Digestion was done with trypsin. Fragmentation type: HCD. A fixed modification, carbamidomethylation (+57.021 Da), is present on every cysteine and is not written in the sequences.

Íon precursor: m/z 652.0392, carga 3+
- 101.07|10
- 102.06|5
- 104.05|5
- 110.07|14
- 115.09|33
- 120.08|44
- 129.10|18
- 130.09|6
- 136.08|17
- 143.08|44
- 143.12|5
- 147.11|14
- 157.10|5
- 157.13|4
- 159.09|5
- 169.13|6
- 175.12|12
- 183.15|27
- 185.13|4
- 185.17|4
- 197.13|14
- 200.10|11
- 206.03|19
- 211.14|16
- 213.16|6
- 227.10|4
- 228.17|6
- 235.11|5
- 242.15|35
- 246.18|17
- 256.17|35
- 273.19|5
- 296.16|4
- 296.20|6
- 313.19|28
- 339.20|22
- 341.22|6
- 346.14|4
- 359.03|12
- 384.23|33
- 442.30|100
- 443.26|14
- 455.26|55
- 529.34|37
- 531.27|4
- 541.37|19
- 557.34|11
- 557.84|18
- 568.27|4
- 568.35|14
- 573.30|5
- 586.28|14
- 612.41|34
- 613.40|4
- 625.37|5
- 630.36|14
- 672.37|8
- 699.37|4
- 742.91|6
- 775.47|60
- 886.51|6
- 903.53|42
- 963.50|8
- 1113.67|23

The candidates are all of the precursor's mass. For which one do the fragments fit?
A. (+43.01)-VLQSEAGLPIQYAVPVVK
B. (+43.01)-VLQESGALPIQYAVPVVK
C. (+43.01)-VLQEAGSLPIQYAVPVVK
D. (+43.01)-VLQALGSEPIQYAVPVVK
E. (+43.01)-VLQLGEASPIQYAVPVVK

Option D.

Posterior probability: 99%
Annotation: [(147.11, "y1"), (246.18, "y2"), (442.30, "y4"), (541.37, "y5"), (612.41, "y6"), (775.47, "y7"), (903.53, "y8"), (1113.67, "y10"), (557.34, "y10++"), (143.08, "b1"), (256.17, "b2"), (384.23, "b3"), (455.26, "b4"), (568.35, "b5"), (625.37, "b6"), (129.10, "y1-H2O"), (130.09, "y1-NH3"), (886.51, "y8-NH3"), (115.09, "a1"), (228.17, "a2"), (157.13, "internal AL-CO"), (169.13, "internal VP-CO"), (183.15, "internal PI-CO"), (185.13, "internal AL"), (197.13, "internal VP"), (200.10, "internal QA"), (211.14, "internal PI"), (227.10, "internal EP"), (235.11, "internal YA"), (242.15, "internal LQ"), (296.20, "internal VPV"), (313.19, "internal LQA"), (339.20, "internal PIQ"), (573.30, "internal PIQYA"), (672.37, "internal PIQYAV"), (101.07, "imm(Q)"), (102.06, "imm(E)"), (136.08, "imm(Y)")]